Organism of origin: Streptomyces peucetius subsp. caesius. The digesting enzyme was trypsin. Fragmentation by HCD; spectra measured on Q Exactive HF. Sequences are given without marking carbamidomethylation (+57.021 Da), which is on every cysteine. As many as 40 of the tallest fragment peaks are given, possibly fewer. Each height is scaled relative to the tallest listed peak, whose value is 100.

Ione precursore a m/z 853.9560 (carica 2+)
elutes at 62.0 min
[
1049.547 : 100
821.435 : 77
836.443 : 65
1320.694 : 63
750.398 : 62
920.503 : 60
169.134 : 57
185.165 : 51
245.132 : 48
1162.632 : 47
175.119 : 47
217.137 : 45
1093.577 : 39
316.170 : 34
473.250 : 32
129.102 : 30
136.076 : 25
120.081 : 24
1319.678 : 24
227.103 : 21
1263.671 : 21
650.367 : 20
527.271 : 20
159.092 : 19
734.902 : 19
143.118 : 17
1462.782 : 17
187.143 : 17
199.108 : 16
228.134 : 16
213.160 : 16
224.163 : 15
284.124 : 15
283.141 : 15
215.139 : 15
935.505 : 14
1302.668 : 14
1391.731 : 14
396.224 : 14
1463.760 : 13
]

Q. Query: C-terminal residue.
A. Arginine (R)

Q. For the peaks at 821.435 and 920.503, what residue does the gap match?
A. The interval measures 99.068 and matches valine (V), residue mass 99.068.

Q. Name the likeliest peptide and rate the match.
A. LMAAGTIEVAPLAYMR
Match confidence: 0.99

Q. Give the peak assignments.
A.
- 1049.55: y9
- 821.44: y7
- 1320.69: y12
- 750.40: y6
- 920.50: y8
- 245.13: b2
- 1162.63: y10
- 175.12: y1
- 217.14: a2
- 316.17: b3
- 136.08: immonium Y
- 1263.67: y11
- 527.27: b6-H2O
- 1462.78: y14
- 187.14: internal TI-CO
- 215.14: internal TI
- 1391.73: y13

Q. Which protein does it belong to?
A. PhoH-like protein (OGH68_11515, A0ABY6I501), residues 226 to 241.

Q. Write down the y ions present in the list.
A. y1, y6, y7, y8, y9, y10, y11, y12, y13 and y14.

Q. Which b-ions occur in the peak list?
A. b2 and b3.

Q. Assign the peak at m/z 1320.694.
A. The peak at m/z 1320.694 is y12: the last 12 residues (GTIEVAPLAYMR), charge 1+.